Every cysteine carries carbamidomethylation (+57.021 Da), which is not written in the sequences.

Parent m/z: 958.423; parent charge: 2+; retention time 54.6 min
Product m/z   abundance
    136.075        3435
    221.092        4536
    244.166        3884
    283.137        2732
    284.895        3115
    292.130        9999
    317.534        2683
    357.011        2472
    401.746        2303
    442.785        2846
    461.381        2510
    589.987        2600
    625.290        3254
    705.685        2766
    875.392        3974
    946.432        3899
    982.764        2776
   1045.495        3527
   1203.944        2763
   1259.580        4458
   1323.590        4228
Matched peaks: 136.075 Y immonium | 221.092 b2 | 244.166 y2 | 292.130 b3 | 625.290 y5 | 875.392 y7 | 946.432 y8 | 1045.495 y9 | 1323.590 y11
Best match: YGAATEYDVASYAM[Oxidation]YPK
How sure: near certain, 99%
Modifications: oxidation on M14
Chemical formula: C87H122N18O29S
Calculated mass: 1914.8346 Da
Share of listed intensity explained: 54%
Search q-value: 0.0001
Source protein: Pyruvate carboxylase (ASPBRDRAFT_127560, A0A1L9UI34)
Protein positions: 1010-1026
Organism: Aspergillus brasiliensis
Measured neutral mass: 1914.831 Da
Order taken from the database: Y1-G2, A4-E6, Y7-D8, S11-Y12, A13-Y15, P16-K17

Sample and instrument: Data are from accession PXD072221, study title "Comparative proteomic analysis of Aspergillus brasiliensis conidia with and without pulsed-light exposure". The sample was taken from Aspergillus brasiliensis CBS 101740. Recorded for this sample: strain: CBS 101740; material: conidia; treatment: untreated control; dose: 0 J/cm2. Proteins were cut into peptides with trypsin. Spectra were acquired on Q Exactive HF.